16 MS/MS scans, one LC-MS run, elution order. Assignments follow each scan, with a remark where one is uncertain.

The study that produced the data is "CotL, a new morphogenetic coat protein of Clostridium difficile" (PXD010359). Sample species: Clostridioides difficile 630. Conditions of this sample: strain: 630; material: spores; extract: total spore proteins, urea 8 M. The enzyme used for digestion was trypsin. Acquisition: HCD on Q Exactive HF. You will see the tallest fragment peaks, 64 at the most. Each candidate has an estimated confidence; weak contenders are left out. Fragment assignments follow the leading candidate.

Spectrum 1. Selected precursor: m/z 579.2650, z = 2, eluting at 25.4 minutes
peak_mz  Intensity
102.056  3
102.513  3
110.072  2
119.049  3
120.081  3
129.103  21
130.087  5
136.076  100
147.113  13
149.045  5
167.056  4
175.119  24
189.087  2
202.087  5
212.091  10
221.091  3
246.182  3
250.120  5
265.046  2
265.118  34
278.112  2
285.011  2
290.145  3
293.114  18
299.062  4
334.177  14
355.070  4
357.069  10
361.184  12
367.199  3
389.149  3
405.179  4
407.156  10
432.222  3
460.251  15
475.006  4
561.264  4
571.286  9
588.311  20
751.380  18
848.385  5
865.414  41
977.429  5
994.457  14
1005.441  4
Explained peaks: 102.056 (imm(E)) | 136.076 (imm(Y)) | 175.119 (y1) | 250.120 (internal-NY-CO) | 265.118 (a2) | 278.112 (internal-NY) | 290.145 (y2) | 293.114 (b2) | 361.184 (y3) | 389.149 (b3-H2O) | 407.156 (b3) | 460.251 (y4) | 571.286 (y5-NH3) | 588.311 (y5) | 751.380 (y6) | 848.385 (y7-NH3) | 865.414 (y7) | 977.429 (y8-NH3) | 994.457 (y8)
Hits: {"YENYQVADR": "high"}
Formula: C50H72N14O18
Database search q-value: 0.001
Taxon: Clostridioides difficile
Order not fixed by the main ion series: none

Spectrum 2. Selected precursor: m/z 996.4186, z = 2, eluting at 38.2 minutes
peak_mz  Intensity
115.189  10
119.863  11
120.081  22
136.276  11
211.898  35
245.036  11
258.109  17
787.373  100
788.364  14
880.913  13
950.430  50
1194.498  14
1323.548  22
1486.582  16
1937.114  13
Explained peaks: 120.081 (imm(F)) | 258.109 (internal-QE) | 787.373 (y6) | 950.430 (y7) | 1194.498 (y9) | 1323.548 (y10) | 1486.582 (y11)
Hits: {"FTQEYEEDYPNTNE(cam)R": "very low"}

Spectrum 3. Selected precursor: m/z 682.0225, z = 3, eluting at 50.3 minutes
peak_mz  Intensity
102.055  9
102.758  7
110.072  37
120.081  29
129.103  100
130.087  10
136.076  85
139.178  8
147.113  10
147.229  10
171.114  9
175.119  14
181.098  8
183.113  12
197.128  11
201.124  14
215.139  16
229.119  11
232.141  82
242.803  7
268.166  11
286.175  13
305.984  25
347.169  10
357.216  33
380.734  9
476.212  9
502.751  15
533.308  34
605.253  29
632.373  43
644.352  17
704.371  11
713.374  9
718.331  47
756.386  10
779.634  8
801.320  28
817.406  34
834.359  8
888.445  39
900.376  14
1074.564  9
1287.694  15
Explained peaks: 110.072 (imm(H)) | 136.076 (imm(Y)) | 175.119 (y1) | 201.124 (a2) | 229.119 (b2) | 380.734 (y7²⁺) | 476.212 (b8-NH3²⁺) | 533.308 (y5) | 632.373 (y6) | 644.352 (y12²⁺) | 704.371 (y13-NH3²⁺) | 1287.694 (y12)
Hits: {"LDNYIHPDTDVKVTVSAR selected as M+1": "fairly high"}
Formula: C89H143N25O30
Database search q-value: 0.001
Order not fixed by the main ion series: L1-D2, N3-H6, P7-V11, T14-A17

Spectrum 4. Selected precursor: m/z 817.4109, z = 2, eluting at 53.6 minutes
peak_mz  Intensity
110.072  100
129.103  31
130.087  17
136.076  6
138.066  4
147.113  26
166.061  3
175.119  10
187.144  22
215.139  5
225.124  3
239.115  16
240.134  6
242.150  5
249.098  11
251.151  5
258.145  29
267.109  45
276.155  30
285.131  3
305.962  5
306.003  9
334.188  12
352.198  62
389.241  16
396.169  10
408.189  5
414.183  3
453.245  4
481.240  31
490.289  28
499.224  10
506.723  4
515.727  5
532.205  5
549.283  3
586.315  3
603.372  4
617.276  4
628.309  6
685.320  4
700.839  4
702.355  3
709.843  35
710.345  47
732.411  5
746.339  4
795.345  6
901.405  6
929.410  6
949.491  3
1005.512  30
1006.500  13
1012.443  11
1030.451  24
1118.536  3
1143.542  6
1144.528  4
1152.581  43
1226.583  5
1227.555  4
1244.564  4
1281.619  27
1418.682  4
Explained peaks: 110.072 (imm(H)) | 129.103 (y1-H2O) | 130.087 (y1-NH3) | 147.113 (y1) | 187.144 (a2) | 215.139 (b2) | 239.115 (internal-HE-CO) | 249.098 (internal-HE-H2O) | 251.151 (internal-LH) | 258.145 (y2-H2O) | 267.109 (internal-HE) | 276.155 (y2) | 334.188 (b3-H2O) | 352.198 (b3) | 389.241 (y3) | 453.245 (a4) | 481.240 (b4) | 490.289 (y4) | 506.723 (b9-H2O²⁺) | 515.727 (b9²⁺) | 603.372 (y5) | 628.309 (b5) | 700.839 (y12-H2O²⁺) | 709.843 (y12²⁺) | 710.345 (y12²⁺+i) | 732.411 (y6) | 901.405 (b8) | 1005.512 (y9) | 1012.443 (b9-H2O) | 1030.451 (b9) | 1143.542 (b10) | 1152.581 (y10) | 1281.619 (y11) | 1418.682 (y12)
Hits: {"TLHEFGTDEITIEK selected as M+1": "high"}
Formula: C72H113N17O26
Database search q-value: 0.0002
Taxon: Clostridioides difficile
Order not fixed by the main ion series: T1-L2, G6-D8

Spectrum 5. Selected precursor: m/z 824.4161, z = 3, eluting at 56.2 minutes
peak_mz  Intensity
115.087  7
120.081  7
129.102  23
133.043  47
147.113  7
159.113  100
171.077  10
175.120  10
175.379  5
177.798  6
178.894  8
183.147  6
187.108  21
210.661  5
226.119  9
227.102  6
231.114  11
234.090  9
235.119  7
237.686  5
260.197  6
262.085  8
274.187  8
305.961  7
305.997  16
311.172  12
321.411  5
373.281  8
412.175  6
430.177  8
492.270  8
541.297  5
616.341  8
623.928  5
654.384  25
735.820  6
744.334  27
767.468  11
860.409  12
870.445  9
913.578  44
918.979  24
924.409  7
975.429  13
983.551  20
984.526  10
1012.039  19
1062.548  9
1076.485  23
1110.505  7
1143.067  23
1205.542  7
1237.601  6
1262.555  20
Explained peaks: 129.102 (y1-H2O) | 133.043 (imm(C(cam))) | 147.113 (y1) | 159.113 (a2) | 187.108 (b2) | 260.197 (y2) | 373.281 (y3) | 430.177 (b4-H2O) | 541.297 (internal-PSKDI) | 654.384 (internal-PSKDII) | 913.578 (y8) | 918.979 (y16²⁺) | 1012.039 (y18²⁺) | 1062.548 (y19²⁺)
Hits: {"SVC(cam)TSVNNEVC(cam)HGIPSKDIILK selected as M+1": "fairly high"}
Formula: C104H176N30O35S2
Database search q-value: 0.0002
Taxon: Clostridioides difficile
Order not fixed by the main ion series: S1-V2, S5-V6, N7-I14, P15-I19

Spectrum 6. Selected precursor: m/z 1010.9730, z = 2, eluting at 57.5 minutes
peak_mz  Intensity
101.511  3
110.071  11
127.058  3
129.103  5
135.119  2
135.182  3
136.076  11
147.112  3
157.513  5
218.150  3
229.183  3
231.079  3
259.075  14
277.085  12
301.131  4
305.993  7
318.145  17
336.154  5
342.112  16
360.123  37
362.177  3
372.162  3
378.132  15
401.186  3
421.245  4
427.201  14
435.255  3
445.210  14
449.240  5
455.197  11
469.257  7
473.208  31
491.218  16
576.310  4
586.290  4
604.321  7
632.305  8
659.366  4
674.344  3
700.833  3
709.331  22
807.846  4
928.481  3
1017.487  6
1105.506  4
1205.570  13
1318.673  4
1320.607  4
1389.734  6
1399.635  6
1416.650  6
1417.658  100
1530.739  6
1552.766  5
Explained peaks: 259.075 (b2-H2O) | 277.085 (b2) | 360.123 (b3-H2O) | 378.132 (b3) | 473.208 (b4-H2O) | 491.218 (b4) | 586.290 (b5-H2O) | 674.344 (y6) | 709.331 (y14²⁺) | 1017.487 (y10) | 1205.570 (y12) | 1320.607 (y13) | 1399.635 (y14-H2O) | 1417.658 (y14) | 1530.739 (y15)
Hits: {"EM(ox)TILPN(deam)TSGATNAEEAVR": "fairly high"}
Formula: C82H137N23O34S
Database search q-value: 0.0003
Taxon: Clostridioides difficile
Order not fixed by the main ion series: E1-M2, T8-S9, G10-N13, A14-R19

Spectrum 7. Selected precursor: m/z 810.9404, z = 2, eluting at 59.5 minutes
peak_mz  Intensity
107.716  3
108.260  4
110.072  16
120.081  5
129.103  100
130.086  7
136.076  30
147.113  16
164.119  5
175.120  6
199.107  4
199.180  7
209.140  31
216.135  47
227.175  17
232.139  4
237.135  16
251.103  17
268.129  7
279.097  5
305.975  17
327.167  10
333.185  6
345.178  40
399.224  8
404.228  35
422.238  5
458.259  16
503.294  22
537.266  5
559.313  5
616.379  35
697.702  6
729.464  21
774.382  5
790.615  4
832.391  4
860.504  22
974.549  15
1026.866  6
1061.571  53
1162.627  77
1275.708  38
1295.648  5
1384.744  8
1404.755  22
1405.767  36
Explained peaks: 175.120 (y1) | 199.107 (b2-NH3) | 199.180 (internal-IL-CO) | 216.135 (b2) | 227.175 (internal-IL) | 232.139 (y2) | 327.167 (b3-H2O) | 333.185 (y3) | 345.178 (b3) | 404.228 (y4) | 422.238 (y8-NH3²⁺) | 458.259 (b4) | 503.294 (y5) | 559.313 (b5) | 616.379 (y6) | 729.464 (y7) | 860.504 (y8) | 974.549 (y9) | 1061.571 (y10) | 1162.627 (y11) | 1275.708 (y12) | 1404.755 (y13) | 1405.767 (y13+i)
Hits: {"SKELTSNMILVATGR selected as M+1": "high"}
Formula: C68H122N20O23S
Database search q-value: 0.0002
Taxon: Clostridioides difficile
Order not fixed by the main ion series: S1-K2

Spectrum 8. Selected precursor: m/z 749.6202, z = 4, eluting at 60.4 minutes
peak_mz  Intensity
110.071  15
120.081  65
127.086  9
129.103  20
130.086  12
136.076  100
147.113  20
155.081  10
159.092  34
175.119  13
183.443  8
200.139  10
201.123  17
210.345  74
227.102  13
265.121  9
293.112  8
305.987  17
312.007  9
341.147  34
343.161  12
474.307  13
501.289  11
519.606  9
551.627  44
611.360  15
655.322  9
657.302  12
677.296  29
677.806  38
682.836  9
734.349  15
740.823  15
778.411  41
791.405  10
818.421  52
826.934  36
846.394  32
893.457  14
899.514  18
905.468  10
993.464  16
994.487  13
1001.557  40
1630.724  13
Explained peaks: 110.071 (imm(H)) | 120.081 (imm(F)) | 127.086 (internal-GP-CO) | 136.076 (imm(Y)) | 155.081 (internal-GP) | 175.119 (y1) | 201.123 (internal-LS) | 293.112 (internal-YE) | 474.307 (y4) | 501.289 (y9²⁺) | 551.627 (y16³⁺) | 611.360 (y5) | 778.411 (y15²⁺) | 818.421 (y16-NH3²⁺) | 826.934 (y16²⁺) | 846.394 (b8) | 993.464 (b9) | 1001.557 (y9)
Hits: {"GKDDPSFVFYEGPPTANGNPGVHHVLSR selected as M+1": "fairly high"}
Formula: C134H196N38O41
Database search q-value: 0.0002
Taxon: Clostridioides difficile
Order not fixed by the main ion series: G1-V8, Y10-G12, P14-N19, P20-H23, V25-S27

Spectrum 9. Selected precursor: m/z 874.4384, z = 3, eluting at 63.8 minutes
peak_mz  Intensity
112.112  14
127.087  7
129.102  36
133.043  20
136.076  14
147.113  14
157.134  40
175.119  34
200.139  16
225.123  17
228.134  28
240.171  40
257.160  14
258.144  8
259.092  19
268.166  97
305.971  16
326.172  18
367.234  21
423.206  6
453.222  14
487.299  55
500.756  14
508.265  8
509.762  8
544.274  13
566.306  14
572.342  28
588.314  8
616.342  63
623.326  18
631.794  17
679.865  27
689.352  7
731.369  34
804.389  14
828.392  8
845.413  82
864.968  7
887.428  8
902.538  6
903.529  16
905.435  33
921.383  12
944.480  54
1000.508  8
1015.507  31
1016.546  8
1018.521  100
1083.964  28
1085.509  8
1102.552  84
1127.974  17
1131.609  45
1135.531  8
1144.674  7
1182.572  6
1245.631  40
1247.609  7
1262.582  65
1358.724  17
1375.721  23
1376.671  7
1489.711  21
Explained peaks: 133.043 (imm(C(cam))) | 136.076 (imm(Y)) | 175.119 (y1) | 200.139 (internal-IN-CO) | 228.134 (internal-IN) | 257.160 (b3) | 258.144 (internal-SAV) | 423.206 (y7²⁺) | 453.222 (b9²⁺) | 487.299 (y4) | 500.756 (b10-H2O²⁺) | 508.265 (y9²⁺) | 509.762 (b10²⁺) | 566.306 (b11²⁺) | 588.314 (b6) | 616.342 (y5) | 623.326 (b12²⁺) | 631.794 (y11²⁺) | 679.865 (b13²⁺) | 731.369 (y6) | 804.389 (b8) | 828.392 (y7-NH3) | 845.413 (y7) | 887.428 (b9-H2O) | 905.435 (b9) | 944.480 (y8) | 1000.508 (b10-H2O) | 1015.507 (y9) | 1018.521 (b10) | 1102.552 (y10) | 1131.609 (b11) | 1182.572 (y21²⁺) | 1262.582 (y11) | 1358.724 (b13) | 1489.711 (y13)
Hits: {"KGAPYATDTLINLC(cam)SAVNDEPSKR selected as M+1": "high"}
Formula: C111H182N32O39S
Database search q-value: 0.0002
Taxon: Clostridioides difficile
Order not fixed by the main ion series: K1-A3, P4-A6, T7-D8, P21-K23

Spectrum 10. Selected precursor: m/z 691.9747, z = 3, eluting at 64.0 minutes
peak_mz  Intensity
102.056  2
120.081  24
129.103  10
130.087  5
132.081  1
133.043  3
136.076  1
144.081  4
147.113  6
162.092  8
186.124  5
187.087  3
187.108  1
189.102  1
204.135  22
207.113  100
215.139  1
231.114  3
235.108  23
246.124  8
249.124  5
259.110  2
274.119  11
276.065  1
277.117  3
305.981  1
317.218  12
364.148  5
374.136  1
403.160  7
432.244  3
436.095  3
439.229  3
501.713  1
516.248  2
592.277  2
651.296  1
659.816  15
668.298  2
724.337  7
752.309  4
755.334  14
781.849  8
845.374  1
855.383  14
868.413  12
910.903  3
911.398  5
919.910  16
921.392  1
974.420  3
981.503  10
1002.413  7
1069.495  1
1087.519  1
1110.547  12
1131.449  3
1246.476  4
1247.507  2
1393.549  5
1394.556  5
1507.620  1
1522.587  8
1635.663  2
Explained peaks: 102.056 (imm(E)) | 120.081 (imm(F)) | 129.103 (y1-H2O) | 130.087 (y1-NH3) | 133.043 (imm(C(cam))) | 147.113 (y1) | 186.124 (y2-H2O) | 187.108 (y2-NH3) | 204.135 (y2) | 207.113 (a2) | 235.108 (b2) | 249.124 (internal-FE-CO) | 259.110 (internal-FE-H2O) | 276.065 (internal-C(cam)D) | 277.117 (internal-FE) | 317.218 (y3) | 364.148 (b3) | 432.244 (y4) | 436.095 (internal-C(cam)C(cam)D) | 592.277 (y5) | 651.296 (y11-NH3²⁺) | 659.816 (y11²⁺) | 724.337 (y12²⁺) | 752.309 (y6) | 781.849 (y13²⁺) | 855.383 (y14²⁺) | 910.903 (y15-H2O²⁺) | 911.398 (y15-NH3²⁺) | 919.910 (y15²⁺)
Hits: {"SFEFDEPRAEIC(cam)C(cam)DIGK selected as M+1": "high"}
Formula: C88H133N23O31S2
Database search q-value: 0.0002
Taxon: Clostridioides difficile
Order not fixed by the main ion series: S1-F2, P7-I11

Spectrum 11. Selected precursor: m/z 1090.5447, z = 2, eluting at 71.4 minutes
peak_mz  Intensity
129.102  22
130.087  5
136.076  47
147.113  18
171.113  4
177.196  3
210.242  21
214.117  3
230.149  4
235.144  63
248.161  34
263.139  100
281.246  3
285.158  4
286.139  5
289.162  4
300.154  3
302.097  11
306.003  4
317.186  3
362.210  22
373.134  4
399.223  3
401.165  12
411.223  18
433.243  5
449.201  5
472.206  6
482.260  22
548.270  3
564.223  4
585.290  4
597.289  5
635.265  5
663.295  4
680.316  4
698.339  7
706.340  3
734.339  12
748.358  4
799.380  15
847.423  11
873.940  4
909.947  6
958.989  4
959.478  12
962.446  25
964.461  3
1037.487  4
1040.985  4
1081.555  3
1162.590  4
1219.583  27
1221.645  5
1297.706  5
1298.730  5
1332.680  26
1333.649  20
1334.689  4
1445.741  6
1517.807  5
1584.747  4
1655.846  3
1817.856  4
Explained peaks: 129.102 (y1-H2O) | 130.087 (y1-NH3) | 136.076 (imm(Y)) | 147.113 (y1) | 171.113 (internal-VA) | 230.149 (y2-H2O) | 235.144 (a2) | 248.161 (y2) | 263.139 (b2) | 286.139 (internal-VAD) | 300.154 (internal-DAL) | 302.097 (internal-ADD) | 362.210 (b3) | 373.134 (internal-ADDA) | 401.165 (internal-VADD) | 411.223 (y3) | 433.243 (b4) | 449.201 (internal-YVAD) | 482.260 (y4) | 548.270 (b5) | 597.289 (y5) | 663.295 (b6) | 680.316 (y6-H2O) | 698.339 (y6) | 706.340 (a7) | 734.339 (b7) | 799.380 (y7) | 847.423 (b8) | 873.940 (y15²⁺) | 958.989 (y17²⁺) | 962.446 (y8) | 1219.583 (y10) | 1332.680 (y11) | 1445.741 (y12) | 1817.856 (y16)
Hits: {"VYVADDALLEKYTTDAYTK selected as M+1": "high"}
Formula: C99H151N21O34
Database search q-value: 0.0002
Taxon: Clostridioides difficile
Order not fixed by the main ion series: V1-Y2, E10-K11

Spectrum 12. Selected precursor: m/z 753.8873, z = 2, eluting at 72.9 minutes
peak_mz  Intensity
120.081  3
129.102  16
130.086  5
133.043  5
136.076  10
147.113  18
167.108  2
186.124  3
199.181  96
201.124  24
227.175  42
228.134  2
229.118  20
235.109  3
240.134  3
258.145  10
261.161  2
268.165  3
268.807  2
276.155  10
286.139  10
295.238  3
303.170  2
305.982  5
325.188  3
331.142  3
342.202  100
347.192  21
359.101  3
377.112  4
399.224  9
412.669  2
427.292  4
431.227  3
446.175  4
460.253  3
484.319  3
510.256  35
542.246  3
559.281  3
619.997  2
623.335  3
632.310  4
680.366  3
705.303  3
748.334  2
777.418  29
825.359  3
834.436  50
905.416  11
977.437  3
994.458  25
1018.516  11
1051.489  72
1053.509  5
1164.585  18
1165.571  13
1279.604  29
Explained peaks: 129.102 (y1-H2O) | 130.086 (y1-NH3) | 133.043 (imm(C(cam))) | 136.076 (imm(Y)) | 147.113 (y1) | 199.181 (a2) | 201.124 (internal-LD-CO) | 227.175 (b2) | 229.118 (internal-LD) | 235.109 (internal-YA) | 258.145 (y2-H2O) | 268.165 (internal-PGL) | 276.155 (y2) | 286.139 (internal-DLG) | 325.188 (internal-GPGL) | 331.142 (internal-LGC(cam)) | 342.202 (b3) | 347.192 (y3) | 399.224 (internal-LDLG) | 431.227 (internal-PGLY) | 510.256 (y4) | 623.335 (y5) | 680.366 (y6) | 777.418 (y7) | 834.436 (y8) | 977.437 (y9-NH3) | 994.458 (y9) | 1051.489 (y10) | 1164.585 (y11) | 1279.604 (y12)
Hits: {"LLDLGC(cam)GPGLYAEK selected as M+1": "high"}
Formula: C67H108N16O21S
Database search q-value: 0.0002
Taxon: Clostridioides difficile
Order not fixed by the main ion series: none

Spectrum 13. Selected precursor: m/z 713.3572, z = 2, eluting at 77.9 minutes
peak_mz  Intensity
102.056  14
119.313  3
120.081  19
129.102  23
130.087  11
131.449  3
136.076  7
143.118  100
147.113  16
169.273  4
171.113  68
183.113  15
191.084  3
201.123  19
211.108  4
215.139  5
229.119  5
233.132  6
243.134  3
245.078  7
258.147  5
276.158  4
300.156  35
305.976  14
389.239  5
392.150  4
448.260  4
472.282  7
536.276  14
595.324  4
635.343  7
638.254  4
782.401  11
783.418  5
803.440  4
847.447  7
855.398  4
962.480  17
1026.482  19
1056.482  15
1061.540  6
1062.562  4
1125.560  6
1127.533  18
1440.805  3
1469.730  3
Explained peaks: 102.056 (imm(E)) | 120.081 (imm(F)) | 129.102 (y1-H2O) | 130.087 (y1-NH3) | 143.118 (a2) | 147.113 (y1) | 171.113 (b2) | 201.123 (internal-EV-CO) | 211.108 (internal-EV-H2O) | 215.139 (internal-LE-CO) | 229.119 (internal-EV) | 243.134 (internal-LE) | 245.078 (internal-DE) | 258.147 (y2-H2O) | 276.158 (y2) | 300.156 (b3) | 389.239 (y3) | 536.276 (y4) | 635.343 (y5) | 962.480 (y8-CH4SO) | 1026.482 (y8) | 1125.560 (y9)
Hits: {"GLEVDEFVM(ox)IEK selected as M+1": "high"}
Formula: C63H101N13O22S
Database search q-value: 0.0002
Taxon: Clostridioides difficile
Order not fixed by the main ion series: G1-L2, D5-F7

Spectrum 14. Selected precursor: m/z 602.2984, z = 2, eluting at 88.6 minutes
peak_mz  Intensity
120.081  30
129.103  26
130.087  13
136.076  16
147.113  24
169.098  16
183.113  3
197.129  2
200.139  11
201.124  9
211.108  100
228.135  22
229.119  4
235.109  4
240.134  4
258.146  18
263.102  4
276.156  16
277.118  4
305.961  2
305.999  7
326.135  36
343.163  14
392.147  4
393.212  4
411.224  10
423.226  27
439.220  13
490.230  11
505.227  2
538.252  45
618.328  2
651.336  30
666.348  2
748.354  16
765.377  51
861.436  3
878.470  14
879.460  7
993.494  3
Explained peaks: 120.081 (imm(F)) | 129.103 (y1-H2O) | 130.087 (y1-NH3) | 147.113 (y1) | 183.113 (a2) | 200.139 (internal-LN-CO) | 201.124 (internal-DL-CO) | 211.108 (b2) | 228.135 (internal-LN) | 229.119 (internal-DL) | 235.109 (internal-DF-CO) | 258.146 (y2-H2O) | 263.102 (internal-DF) | 276.156 (y2) | 277.118 (internal-FE) | 326.135 (b3) | 343.163 (internal-DLN) | 392.147 (internal-DFE) | 411.224 (a4) | 423.226 (y3) | 439.220 (b4) | 490.230 (internal-NIDF) | 505.227 (internal-IDFE) | 538.252 (y4) | 651.336 (y5) | 666.348 (b6) | 748.354 (y6-NH3) | 765.377 (y6) | 861.436 (y7-NH3) | 878.470 (y7) | 993.494 (y8)
Hits: {"LN(-nh3)DLNIDFEK": "medium"}

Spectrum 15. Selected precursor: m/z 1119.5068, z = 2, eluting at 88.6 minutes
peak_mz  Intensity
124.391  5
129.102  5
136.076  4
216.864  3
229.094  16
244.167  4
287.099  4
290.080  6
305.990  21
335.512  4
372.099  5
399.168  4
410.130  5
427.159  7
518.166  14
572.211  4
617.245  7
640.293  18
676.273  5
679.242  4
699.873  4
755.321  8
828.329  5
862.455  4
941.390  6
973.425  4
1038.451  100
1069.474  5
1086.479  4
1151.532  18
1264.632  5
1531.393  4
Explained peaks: 129.102 (y1-H2O) | 136.076 (imm(Y)) | 229.094 (b2) | 290.080 (internal-C(cam)E) | 372.099 (b3-NH3) | 399.168 (internal-PWD) | 518.166 (b4) | 617.245 (b5) | 640.293 (y5) | 676.273 (internal-PWDNY) | 755.321 (y6) | 828.329 (b7-NH3) | 941.390 (y7) | 1038.451 (y8) | 1069.474 (b9-NH3) | 1086.479 (b9) | 1151.532 (y9) | 1264.632 (y10)
Hits: {"NNC(cam)EVDLQIIPWDNYSEK selected as M+1": "fairly high"}
Formula: C97H145N25O34S
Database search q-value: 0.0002
Taxon: Clostridioides difficile
Order not fixed by the main ion series: C3-E4, D6-Q8, N14-K18

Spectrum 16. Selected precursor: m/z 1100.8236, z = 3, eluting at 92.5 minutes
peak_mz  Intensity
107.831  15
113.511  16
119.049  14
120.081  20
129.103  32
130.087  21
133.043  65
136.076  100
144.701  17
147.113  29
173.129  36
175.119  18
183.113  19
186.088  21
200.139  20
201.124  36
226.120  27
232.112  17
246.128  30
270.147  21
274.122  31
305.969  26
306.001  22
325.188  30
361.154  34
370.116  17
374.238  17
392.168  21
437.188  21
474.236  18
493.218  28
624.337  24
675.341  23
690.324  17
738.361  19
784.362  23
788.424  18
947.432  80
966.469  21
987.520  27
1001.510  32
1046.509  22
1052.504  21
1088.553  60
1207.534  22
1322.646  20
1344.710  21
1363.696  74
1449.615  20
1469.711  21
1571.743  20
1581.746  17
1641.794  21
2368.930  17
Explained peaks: 129.103 (y1-H2O) | 130.087 (y1-NH3) | 133.043 (imm(C(cam))) | 136.076 (imm(Y)) | 147.113 (y1) | 173.129 (a2) | 183.113 (b2-H2O) | 201.124 (b2) | 361.154 (b3) | 374.238 (y3) | 392.168 (internal-PMY) | 437.188 (internal-C(cam)LY) | 474.236 (b4) | 624.337 (y5) | 784.362 (y6) | 947.432 (y7) | 1046.509 (y8) | 1449.615 (y11)
Hits: {"TVC(cam)LYTPMYIANYC(cam)VN(deam)QC(cam)VYC(cam)SYNIK selected as M+2": "medium", "TVC(cam)LYTPMYIANYC(cam)VNQ(deam)C(cam)VYC(cam)SYNIK selected as M+2": "very low", "TVC(cam)LYTPMYIANYC(cam)VNQC(cam)VYC(cam)SYNIK selected as M+3": "very low"}
The 1 Da shift has two readings: isotope or deamidation.